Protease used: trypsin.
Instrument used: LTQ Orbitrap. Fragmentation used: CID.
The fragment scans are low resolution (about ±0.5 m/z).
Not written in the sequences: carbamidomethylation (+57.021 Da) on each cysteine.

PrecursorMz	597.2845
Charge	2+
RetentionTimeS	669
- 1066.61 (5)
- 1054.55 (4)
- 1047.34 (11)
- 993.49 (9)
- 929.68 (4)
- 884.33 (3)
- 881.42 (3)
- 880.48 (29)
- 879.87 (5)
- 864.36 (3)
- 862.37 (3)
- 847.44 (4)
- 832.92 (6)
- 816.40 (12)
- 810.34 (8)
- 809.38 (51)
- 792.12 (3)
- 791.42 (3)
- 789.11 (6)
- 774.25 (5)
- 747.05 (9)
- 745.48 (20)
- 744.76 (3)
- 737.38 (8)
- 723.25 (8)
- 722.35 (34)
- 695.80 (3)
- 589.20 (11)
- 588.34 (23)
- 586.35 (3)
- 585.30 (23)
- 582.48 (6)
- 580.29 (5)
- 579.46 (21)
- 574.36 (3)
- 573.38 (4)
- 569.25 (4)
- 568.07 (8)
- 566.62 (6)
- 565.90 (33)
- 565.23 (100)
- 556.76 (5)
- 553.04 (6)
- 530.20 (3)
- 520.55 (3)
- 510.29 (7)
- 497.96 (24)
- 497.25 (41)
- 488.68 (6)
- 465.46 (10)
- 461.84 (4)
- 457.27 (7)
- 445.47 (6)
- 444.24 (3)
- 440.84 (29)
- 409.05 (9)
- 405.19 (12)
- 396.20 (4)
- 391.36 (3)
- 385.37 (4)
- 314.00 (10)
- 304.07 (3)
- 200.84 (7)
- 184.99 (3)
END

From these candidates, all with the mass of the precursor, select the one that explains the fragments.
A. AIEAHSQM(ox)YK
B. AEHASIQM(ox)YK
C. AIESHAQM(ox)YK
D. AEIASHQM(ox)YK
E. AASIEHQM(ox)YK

Best fit: D

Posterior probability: 99%
Peak assignments: y3 +M(ox)YK = 457.27; y4 +Q = 585.30; y5 +H = 722.35; y6 +S = 809.38; y6^2 = 405.19; y7 +A = 880.48; y7^2 = 440.84; y8 +I = 993.49; y8^2 = 497.25; b4 = 385.37; b7 +SHQ = 737.38; b8 +M(ox) = 884.33; b9 +Y = 1047.34; y6-H2O = 791.42; y7-H2O = 862.37; a5 = 444.24; prec-H2O^2 = 588.34; y4 isotope = 586.35; y5 isotope = 723.25; y6 isotope = 810.34; y7 isotope = 881.42